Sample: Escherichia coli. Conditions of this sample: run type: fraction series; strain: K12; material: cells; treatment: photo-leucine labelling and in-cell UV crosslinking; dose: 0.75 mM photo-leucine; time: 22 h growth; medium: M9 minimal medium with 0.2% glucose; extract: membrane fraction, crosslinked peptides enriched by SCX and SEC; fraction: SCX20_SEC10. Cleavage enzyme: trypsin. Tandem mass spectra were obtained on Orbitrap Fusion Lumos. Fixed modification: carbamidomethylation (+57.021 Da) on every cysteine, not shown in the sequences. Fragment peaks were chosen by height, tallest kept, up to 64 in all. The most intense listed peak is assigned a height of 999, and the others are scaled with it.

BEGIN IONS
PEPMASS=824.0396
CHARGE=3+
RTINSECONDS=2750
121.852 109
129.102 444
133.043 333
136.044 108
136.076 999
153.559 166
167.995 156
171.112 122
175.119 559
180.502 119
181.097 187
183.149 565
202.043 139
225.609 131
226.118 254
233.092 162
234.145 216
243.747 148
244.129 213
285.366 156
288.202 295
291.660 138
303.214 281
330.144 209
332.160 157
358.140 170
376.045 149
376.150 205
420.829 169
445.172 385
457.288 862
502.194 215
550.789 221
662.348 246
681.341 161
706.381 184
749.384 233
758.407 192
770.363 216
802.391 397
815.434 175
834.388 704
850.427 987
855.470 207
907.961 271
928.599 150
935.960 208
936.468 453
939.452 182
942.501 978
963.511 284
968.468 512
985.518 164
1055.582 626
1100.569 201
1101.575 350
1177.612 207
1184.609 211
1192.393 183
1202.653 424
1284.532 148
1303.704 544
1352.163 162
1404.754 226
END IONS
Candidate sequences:
1) [Gln->pyro-Glu]-QTYCGPIGAEYM[Oxidation]HITSTEEKR - 99%
PTMs: cyclisation to pyroglutamate on the N-terminus and oxidation on M12; Theoretical neutral mass: 2469.0941 Da; Share of listed intensity explained: 33%; Residues whose order the peaks leave open: Q1-Y3, C4-G5, P6-I7, G8-A9, E10-M12, T17-E19
Peak identities: 133.04 is imm C(cam) | 136.08 is imm Y | 175.12 is y1 | 303.21 is y2 | 358.14 is b3-H2O | 376.15 is b3 | 550.79 is y9 2+ | 662.35 is y5 | 749.38 is y6 | 770.36 is y12 2+ | 802.39 is y14-CH4SO 2+ | 834.39 is y14 2+ | 850.43 is y7 | 939.45 is y16 2+ | 963.51 is y8 | 1100.57 is y9